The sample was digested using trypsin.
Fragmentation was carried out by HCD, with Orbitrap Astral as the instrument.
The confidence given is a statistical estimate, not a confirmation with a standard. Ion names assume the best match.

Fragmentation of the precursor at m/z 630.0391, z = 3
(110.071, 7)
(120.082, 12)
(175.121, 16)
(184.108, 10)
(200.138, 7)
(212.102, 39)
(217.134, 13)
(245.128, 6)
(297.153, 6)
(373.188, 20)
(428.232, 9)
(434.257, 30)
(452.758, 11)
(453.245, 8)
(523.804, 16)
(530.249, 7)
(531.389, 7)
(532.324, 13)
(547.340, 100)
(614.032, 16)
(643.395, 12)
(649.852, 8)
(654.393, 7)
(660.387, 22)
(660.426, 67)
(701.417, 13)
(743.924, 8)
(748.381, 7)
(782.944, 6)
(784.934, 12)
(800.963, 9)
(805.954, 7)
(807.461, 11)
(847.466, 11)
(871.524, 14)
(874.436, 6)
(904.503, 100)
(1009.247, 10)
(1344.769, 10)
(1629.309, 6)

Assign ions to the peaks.
547.340: b(2)+
904.503: y(7)+
660.426: b(3)+
212.102: int PN
434.257: b(1)+
660.387: y(5)+
373.188: int PFQ
175.121: y(1)+
871.524: b(5)+
217.134: int PF-CO
532.324: y(4)+
120.082: Imm-F
452.758: y(7)++
807.461: y(6)+
184.108: int PN-CO
245.128: int PF

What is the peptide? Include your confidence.
1) [TMTpro]-ELIPNIPFQMLLR (99%)